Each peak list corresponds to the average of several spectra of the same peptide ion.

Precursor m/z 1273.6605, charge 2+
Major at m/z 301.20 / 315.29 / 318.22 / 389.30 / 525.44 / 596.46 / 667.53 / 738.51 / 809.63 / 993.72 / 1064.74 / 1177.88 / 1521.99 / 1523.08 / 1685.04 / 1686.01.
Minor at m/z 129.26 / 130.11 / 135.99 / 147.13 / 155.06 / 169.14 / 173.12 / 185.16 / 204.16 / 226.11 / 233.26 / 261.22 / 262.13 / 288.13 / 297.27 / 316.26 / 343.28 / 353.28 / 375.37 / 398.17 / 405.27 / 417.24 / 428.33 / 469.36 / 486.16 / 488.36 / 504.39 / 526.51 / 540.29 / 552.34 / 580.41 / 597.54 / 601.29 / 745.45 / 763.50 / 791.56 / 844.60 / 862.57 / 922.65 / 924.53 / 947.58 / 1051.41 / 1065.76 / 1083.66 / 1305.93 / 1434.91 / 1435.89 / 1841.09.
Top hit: ATADSPYGVYSEQIAAIAAAAPLPAK - 99%
Modified residues: none; Intensity explained: 64%; Bond coverage: 19 of 25; Residues the ladder does not order: A1-T2, A3-S5, P6-Y7, P22-L23, P24-A25
Matched peaks:
- y1-18, 129.26
- y1, 147.13
- b2, 173.12
- y3-18, 297.27
- y3, 315.29
- b5-18 or y4, 428.33
- y5, 525.44
- y5 iso1, 526.51
- y6, 596.46
- y6 iso1, 597.54
- y7, 667.53
- y8, 738.51
- b8-18, 745.45
- b8, 763.50
- y9-18, 791.56
- y9, 809.63
- b9-18, 844.60
- b9, 862.57
- y10, 922.65
- y11, 993.72
- y21^2+, 1051.41
- y12, 1064.74
- y12 iso1, 1065.76
- y13, 1177.88
- y14, 1305.93
- y15, 1434.91
- y15 iso1, 1435.89
- y16, 1521.99
- y16 iso1, 1523.08
- y17, 1685.04
- y17 iso1, 1686.01
- y19, 1841.09

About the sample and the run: Sample organism: Zea mays. The technique used to fragment the peptides was HCD. Fragment m/z values are accurate only to about 0.5.